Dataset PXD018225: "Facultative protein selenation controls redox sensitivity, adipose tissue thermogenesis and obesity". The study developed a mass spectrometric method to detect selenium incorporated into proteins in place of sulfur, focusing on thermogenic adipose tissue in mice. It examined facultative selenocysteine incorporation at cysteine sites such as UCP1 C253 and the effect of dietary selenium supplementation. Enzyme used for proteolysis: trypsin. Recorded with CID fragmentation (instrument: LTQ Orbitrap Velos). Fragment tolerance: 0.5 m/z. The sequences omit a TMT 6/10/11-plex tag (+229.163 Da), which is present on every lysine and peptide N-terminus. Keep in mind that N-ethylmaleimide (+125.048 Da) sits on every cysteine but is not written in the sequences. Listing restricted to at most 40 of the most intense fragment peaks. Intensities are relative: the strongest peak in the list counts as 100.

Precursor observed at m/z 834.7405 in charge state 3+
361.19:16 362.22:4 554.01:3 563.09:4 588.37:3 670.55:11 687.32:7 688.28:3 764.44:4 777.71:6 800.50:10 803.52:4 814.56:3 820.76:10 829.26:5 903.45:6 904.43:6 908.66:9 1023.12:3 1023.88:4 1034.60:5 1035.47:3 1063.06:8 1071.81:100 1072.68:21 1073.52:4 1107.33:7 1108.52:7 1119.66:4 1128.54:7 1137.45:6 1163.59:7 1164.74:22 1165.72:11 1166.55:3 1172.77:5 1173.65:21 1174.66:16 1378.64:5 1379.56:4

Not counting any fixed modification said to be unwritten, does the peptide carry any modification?
No, nothing to report.

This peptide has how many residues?
Residue count: 22.

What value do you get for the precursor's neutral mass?
2501.200 Da, where the mass equals 3 times (m/z − 1.00728).

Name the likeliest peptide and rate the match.
GGLMVSEMESQPPSRGPGDGER - firm

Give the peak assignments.
361.19  y3
362.22  y3 13C
588.37  b4
670.55  y13^2
800.50  y15^2
903.45  b7
908.66  b15^2 or y17^2
1034.60  b8
1035.47  b8 13C
1071.81  b19^2
1163.59  b9
1164.74  b21^2
1378.64  b11
1379.56  b11 13C

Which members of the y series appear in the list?
y3, y13 and y15.

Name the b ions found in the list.
b4, b7, b8, b9, b11, b19 and b21.